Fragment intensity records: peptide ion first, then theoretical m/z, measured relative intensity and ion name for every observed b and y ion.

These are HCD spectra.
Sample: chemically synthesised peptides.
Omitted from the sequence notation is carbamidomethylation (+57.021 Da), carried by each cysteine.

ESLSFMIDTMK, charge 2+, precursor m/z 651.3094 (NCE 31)
'147.113' '9' y1
'217.082' '23' b2
'278.153' '8' y2
'330.166' '8' b3
'379.201' '22' y3
'417.198' '2' b4
'494.228' '35' y4
'607.312' '44' y5
'695.307' '3' b6
'738.352' '79' y6
'885.421' '71' y7
'972.453' '100' y8
'1085.537' '23' y9
'1172.569' '3' y10

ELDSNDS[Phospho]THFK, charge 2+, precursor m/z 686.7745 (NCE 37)
'147.113' '57' y1
'243.134' '17' b2
'294.181' '100' y2
'431.240' '71' y3
'532.288' '36' y4

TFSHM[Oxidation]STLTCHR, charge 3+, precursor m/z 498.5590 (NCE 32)
'175.119' '25' y1
'236.608' '2' y3++
'249.123' '14' b2
'287.132' '17' y4++
'310.628' '2' b5++
'312.178' '17' y2
'343.674' '5' y5++
'437.714' '2' y7++
'472.209' '48' y3
'473.214' '11' b4
'511.231' '5' y8++
'511.734' '3' b9++
'573.256' '100' y4
'579.761' '19' y9++
'620.250' '5' b5
'623.277' '35' y10++
'686.340' '36' y5
'696.811' '10' y11++
'707.282' '5' b6
'787.388' '10' y6
'808.329' '8' b7
'874.420' '27' y7
'921.413' '3' b8
'1021.455' '17' y8
'1022.461' '5' b9

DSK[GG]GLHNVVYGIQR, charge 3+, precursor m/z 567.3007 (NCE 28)
'175.119' '3' y1
'203.066' '5' b2
'303.178' '2' y2
'318.677' '9' y5++
'368.211' '2' y6++
'376.688' '6' b6++
'416.262' '5' y3
'433.709' '11' b7++
'445.204' '7' b3
'473.283' '38' y4
'483.244' '29' b8++
'502.226' '1' b4
'532.778' '13' b9++
'543.296' '12' y9++
'599.838' '2' y10++
'614.309' '5' b10++
'615.310' '2' b5
'628.349' '30' y11++
'636.346' '100' y5
'735.415' '49' y6
'749.418' '19' y12++
'752.369' '4' b6
'792.934' '3' y13++
'834.483' '9' y7
'866.411' '4' b7
'948.526' '9' y8
'965.480' '10' b8
'1064.548' '5' b9
'1085.585' '1' y9

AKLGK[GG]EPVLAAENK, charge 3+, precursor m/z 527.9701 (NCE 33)
'147.113' '6' y1
'200.139' '32' b2
'261.156' '41' y2
'306.695' '1' b5++
'313.223' '10' b3
'323.182' '5' y6++
'370.245' '3' b4
'371.216' '3' b6++
'390.198' '15' y3
'419.743' '9' b7++
'421.243' '16' y8++
'461.235' '44' y4
'469.277' '4' b8++
'525.819' '2' b9++
'532.273' '83' y5
'606.833' '2' y10++
'612.383' '9' b5
'635.344' '3' y11++
'645.357' '100' y6
'691.886' '2' y12++
'741.425' '28' b6
'744.425' '13' y7
'838.478' '2' b7
'841.478' '28' y8
'937.547' '14' b8
'970.520' '4' y9
'1050.631' '1' b9

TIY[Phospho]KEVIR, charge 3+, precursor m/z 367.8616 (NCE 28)
'175.119' '35' y1
'288.203' '23' y2
'322.708' '12' y5++
'387.271' '22' y3
'444.223' '100' y6++
'500.765' '20' y7++
'516.314' '42' y4
'644.409' '16' y5
'887.439' '4' y6

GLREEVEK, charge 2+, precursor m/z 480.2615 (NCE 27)
'147.113' '50' y1
'276.155' '16' y2
'293.153' '1' b5++
'327.214' '4' b3
'342.687' '3' b6++
'375.224' '11' y3
'407.209' '2' b7++
'456.257' '5' b4
'504.266' '3' y4
'585.299' '36' b5
'633.309' '3' y5
'684.367' '54' b6
'789.410' '2' y6
'813.410' '100' b7